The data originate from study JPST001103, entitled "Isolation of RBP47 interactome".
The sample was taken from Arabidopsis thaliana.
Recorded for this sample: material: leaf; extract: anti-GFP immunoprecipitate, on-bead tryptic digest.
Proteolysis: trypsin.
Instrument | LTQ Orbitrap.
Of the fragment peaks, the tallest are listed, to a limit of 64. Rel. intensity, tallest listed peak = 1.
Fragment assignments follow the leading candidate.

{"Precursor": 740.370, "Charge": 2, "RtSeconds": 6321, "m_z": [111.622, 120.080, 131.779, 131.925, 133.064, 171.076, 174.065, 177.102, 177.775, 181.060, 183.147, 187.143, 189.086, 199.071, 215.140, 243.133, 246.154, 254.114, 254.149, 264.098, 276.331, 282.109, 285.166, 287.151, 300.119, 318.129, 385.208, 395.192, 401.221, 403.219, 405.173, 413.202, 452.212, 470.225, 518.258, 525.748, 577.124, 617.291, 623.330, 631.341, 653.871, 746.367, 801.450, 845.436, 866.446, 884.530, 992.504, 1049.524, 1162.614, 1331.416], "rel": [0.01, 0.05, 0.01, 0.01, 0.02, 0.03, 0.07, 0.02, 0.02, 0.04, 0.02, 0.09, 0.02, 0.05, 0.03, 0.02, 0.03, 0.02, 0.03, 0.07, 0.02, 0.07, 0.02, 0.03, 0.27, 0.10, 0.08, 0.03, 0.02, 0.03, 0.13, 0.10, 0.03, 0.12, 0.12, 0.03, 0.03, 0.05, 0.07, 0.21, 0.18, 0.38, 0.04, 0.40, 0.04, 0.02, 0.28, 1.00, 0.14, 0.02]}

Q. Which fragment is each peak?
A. 405.173 [y3 +RDD]; 518.258 [y4 +L]; 631.341 [y5 +L]; 746.367 [y6 +D]; 845.436 [y7 +V]; 992.504 [y8 +F]; 1049.524 [y9 +G]; 1162.614 [y10 +L]; 318.129 [b3 +EST]; 623.330 [y11-H2O++]; 199.071 [b2-H2O]; 300.119 [b3-H2O]; 413.202 [b4-H2O]; 470.225 [b5-H2O]; 617.291 [b6-H2O]; 189.086 [a2]; 187.143 [int. TL-CO]; 215.140 [int. TL]; 120.080 [Imm-F]

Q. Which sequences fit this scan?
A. ESTLGFVDLLRDD, 0.99

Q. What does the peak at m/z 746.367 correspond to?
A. For m/z 746.367, the assignment is y6: the last 6 residues (DLLRDD), charge 1+.